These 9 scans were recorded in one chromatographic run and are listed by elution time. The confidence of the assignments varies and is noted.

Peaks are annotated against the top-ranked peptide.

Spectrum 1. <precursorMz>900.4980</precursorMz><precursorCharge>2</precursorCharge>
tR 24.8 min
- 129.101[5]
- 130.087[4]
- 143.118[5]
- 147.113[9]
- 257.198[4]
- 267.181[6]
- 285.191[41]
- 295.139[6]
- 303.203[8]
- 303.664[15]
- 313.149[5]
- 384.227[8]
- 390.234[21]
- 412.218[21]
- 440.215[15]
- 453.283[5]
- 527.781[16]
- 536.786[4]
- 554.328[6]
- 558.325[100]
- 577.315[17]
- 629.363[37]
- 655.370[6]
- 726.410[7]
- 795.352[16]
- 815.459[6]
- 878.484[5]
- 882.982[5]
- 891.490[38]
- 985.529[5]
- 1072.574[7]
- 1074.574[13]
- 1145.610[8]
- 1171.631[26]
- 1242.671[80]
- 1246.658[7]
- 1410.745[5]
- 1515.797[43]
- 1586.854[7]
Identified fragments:
- y1 +K, 147.11
- y3 +GV, 303.20
- y4 +S, 390.23
- y6 +PA, 558.33
- y7 +A, 629.36
- y9 +SV, 815.46
- y12 +STA, 1074.57
- y13 +A, 1145.61
- y14 +T, 1246.66
- y17 +PAT, 1515.80
- y18 +A, 1586.85
- b3 +K[Methyl]AA, 285.19
- b5 +PA, 453.28
- b6 +T, 554.33
- b7 +T, 655.37
- b8 +A, 726.41
- b11 +STA, 985.53
- b12 +S, 1072.57
- b12 2+, 536.79
- b13 +V, 1171.63
- b14 +A, 1242.67
- b16 +PA, 1410.75
- y1-H2O, 129.10
- y1-NH3, 130.09
- b3-H2O, 267.18
- b12-H2O 2+, 527.78
- b13-H2O 2+, 577.32
- a3, 257.20
- p-H2O 2+, 891.49
- int. PASG, 313.15
- int. PASGV, 412.22
Call: K[Methyl]AAPATTASTASVAPASGVK (very likely, 85%)
Elemental formula: C77H134N22O27
Precursor error: +1.4 ppm
Cleavages seen: 13 of 19

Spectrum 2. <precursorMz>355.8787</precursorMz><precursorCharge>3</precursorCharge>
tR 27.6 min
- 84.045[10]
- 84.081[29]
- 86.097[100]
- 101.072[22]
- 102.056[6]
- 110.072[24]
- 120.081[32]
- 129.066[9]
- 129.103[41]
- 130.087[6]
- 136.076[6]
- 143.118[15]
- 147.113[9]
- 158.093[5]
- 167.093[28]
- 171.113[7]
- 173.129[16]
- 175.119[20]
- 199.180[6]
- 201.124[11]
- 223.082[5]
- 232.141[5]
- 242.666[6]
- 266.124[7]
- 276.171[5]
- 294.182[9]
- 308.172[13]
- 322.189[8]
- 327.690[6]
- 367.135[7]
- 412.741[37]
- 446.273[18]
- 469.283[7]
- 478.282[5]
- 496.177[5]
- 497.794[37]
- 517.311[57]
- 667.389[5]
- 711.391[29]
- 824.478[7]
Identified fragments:
- y1 +R, 175.12
- y2 +G, 232.14
- y4 +TI, 446.27
- y5 +A, 517.31
- y6 +H[Carbamidomethyl], 711.39
- y7 +I, 824.48
- y7 2+, 412.74
- y8 2+ +I, 469.28
- y9 2+ +G, 497.79
- b2 +AG, 129.07
- y1-NH3, 158.09
- a2, 101.07
- int. GI-CO, 143.12
- int. GI, 171.11
- int. H[Carbamidomethyl]A, 266.12
- int. IH[Carbamidomethyl], 308.17
- immonium L/I, 86.10
- immonium H, 110.07
Call: AGIIH[Carbamidomethyl]ATIGR (likely, 75%)

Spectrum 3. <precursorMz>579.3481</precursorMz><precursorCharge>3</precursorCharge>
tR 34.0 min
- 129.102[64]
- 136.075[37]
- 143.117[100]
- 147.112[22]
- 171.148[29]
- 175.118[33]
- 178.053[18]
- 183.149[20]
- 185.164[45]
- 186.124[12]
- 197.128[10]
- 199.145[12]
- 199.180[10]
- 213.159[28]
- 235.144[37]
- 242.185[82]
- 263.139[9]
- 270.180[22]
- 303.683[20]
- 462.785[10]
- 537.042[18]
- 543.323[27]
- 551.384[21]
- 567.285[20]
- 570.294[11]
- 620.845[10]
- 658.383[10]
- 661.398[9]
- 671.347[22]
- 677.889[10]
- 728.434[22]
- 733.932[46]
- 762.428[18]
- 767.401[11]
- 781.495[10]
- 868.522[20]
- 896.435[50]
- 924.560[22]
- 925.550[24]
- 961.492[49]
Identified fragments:
- y1 +K, 147.11
- y7, 781.50
- y11 2+, 620.85
- y13 2+ +IL, 733.93
- b2 +[Carbamidomethyl]-LV, 270.18
- b7, 868.52
- y1-H2O, 129.10
- a1, 143.12
- a2, 242.19
Call: [Carbamidomethyl]-LVILDKESPNKPVVK (long shot, 25%)

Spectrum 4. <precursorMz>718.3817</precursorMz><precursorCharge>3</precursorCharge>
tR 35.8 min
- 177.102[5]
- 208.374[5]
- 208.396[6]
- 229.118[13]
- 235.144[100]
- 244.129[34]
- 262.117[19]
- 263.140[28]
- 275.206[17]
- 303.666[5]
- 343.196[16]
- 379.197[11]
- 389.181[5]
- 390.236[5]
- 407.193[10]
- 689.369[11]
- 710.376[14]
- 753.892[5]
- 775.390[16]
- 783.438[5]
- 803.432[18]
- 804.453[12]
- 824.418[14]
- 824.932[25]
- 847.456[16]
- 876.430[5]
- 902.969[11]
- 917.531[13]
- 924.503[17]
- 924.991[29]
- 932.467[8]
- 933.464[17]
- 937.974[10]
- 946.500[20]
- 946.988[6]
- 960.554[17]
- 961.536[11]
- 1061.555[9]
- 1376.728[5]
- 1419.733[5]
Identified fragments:
- y2 +KK, 275.21
- y3 +D, 390.24
- y7, 847.46
- y8 +L, 960.55
- y13, 1419.73
- y13 2+, 710.38
- y15 2+ +VE, 824.42
- b2 +VY, 263.14
- b4 +SG, 407.19
- b4-H2O, 389.18
- a2, 235.14
- a4, 379.20
- int. SGV, 244.13
- int. SGVV, 343.20
Call: VYSGVVESGDTVLNATK[Carbamyl]DKK (long shot, 35%)

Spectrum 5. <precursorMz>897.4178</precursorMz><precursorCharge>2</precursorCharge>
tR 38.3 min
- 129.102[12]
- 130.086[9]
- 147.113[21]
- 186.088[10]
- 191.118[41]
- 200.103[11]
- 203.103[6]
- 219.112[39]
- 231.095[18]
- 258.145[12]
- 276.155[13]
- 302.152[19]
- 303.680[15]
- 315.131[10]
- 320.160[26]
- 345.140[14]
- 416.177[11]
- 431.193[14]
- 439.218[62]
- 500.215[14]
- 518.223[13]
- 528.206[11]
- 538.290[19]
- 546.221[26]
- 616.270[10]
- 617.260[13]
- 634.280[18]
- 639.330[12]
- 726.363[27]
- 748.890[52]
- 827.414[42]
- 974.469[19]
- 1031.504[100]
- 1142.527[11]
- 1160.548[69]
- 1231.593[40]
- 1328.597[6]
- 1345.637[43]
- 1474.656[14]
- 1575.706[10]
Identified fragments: -
Call: unassigned

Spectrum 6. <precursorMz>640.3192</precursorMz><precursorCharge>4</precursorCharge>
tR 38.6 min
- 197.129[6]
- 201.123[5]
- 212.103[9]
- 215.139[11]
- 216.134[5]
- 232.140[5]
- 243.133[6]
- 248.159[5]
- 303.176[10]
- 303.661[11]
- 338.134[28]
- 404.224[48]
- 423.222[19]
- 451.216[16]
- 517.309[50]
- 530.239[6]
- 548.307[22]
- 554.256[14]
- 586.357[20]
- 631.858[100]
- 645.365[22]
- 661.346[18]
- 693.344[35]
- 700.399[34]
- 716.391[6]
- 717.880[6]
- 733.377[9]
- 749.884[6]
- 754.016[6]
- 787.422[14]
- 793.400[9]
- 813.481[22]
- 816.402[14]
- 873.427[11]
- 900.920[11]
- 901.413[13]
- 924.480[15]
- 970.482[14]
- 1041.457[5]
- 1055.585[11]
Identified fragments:
- y6, 716.39
- y7 +A, 787.42
- y8 +H, 924.48
- y12 2+, 693.34
- y13 2+ +I, 749.88
- y14 2+ +S, 793.40
- b9 2+, 530.24
- y12-CH4SO 2+, 661.35
- b9-H2O, 1041.46
Call: LGKHEYDESIGEM[Oxidation]KHADALIER via the M+1 peak (very likely, 90%)
Elemental formula: C109H173N31O38S
Cleavages seen: 6 of 21

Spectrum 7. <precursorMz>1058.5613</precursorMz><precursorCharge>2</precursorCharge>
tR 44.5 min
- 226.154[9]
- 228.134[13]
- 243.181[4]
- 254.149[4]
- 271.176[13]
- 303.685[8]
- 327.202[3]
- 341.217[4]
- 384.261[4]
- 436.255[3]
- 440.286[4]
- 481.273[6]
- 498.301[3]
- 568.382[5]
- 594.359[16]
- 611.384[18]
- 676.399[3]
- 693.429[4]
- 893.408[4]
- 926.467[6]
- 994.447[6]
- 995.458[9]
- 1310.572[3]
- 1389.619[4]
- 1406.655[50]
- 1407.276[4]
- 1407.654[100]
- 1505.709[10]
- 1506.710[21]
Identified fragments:
- y8, 893.41
- y9 +T, 994.45
- y13, 1406.66
- y14 +V, 1505.71
- b2 +K[Carbamyl]V, 271.18
- b3 +L, 384.26
- b4 +N, 498.30
- b5 +I, 611.38
- y13-NH3, 1389.62
- b2-NH3, 254.15
- b4-NH3, 481.27
- b5-NH3, 594.36
- b6-NH3, 693.43
- a2, 243.18
- int. LN, 228.13
- int. VLN, 327.20
- int. LNI, 341.22
- int. VLNI, 440.29
Call: K[Carbamyl]VLNIVPSLDTPTC[Carbamidomethyl]ATSTR (toss-up, 40%)

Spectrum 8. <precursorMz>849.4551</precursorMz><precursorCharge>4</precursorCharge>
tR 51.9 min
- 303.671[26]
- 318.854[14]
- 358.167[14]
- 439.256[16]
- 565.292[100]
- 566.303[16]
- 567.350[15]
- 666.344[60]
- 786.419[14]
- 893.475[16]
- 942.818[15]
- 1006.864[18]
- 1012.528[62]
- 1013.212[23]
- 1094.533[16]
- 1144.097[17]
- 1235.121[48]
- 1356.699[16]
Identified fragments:
- y5, 565.29
- y6 +T, 666.34
- y8 +NL, 893.48
- y21 2+, 1144.10
- y25 2+, 1356.70
- y28 3+ +PLI, 1012.53
- b4, 358.17
Call: GSVNPLIEKPALDLTATAHDIELTNLTPYSAK via the M+2 peak (toss-up, 50%); GSVN[Deamidated]PLIEKPALDLTATAHDIELTNLTPYSAK via the M+1 peak (long shot, 5%)

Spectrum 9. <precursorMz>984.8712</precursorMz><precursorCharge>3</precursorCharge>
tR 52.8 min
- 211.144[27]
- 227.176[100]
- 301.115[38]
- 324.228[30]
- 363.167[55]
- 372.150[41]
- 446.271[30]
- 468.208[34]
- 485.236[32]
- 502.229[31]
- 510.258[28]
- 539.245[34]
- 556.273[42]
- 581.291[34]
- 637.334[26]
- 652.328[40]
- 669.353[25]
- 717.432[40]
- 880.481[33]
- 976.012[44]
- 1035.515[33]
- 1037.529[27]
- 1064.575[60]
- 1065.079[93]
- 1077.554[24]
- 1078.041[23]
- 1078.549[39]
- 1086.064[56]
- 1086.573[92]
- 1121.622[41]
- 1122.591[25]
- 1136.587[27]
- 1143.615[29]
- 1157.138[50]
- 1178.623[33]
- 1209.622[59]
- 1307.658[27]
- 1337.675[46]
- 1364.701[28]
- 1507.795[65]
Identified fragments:
- y5, 637.33
- y9, 1035.52
- y19 2+, 1037.53
- y20 2+ +P, 1086.06
- b2 +LI, 227.18
- b7, 669.35
- y20-NH3 2+, 1077.55
- b5-NH3, 510.26
- b6-NH3, 581.29
- b7-NH3, 652.33
- b21-H2O 2+, 1064.58
- b21-NH3 2+, 1065.08
- int. LPI, 324.23
- int. ADNA, 372.15
- y20 2+ isotope, 1086.57
Call: LIADNAALPIIFVTGHGDVPMAVSTMK[Carbamyl]K (long shot, 25%); LIADNAALPIIFVTGHGDVPMAVSTMKK[Carbamyl] (long shot, 10%)

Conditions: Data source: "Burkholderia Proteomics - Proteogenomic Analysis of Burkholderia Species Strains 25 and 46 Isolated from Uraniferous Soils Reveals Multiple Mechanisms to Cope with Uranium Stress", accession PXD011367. Source organism: Burkholderia sp. H5.7(2011). Conditions of this sample: strain: SRS-46; genome: SAMN08567954; material: cells; treatment: uranyl nitrate; dose: 1000 µM uranium; time: 1 day; medium: 4 M medium with 0.04% yeast extract. The sample was digested using trypsin. Instrument for these spectra: Q Exactive.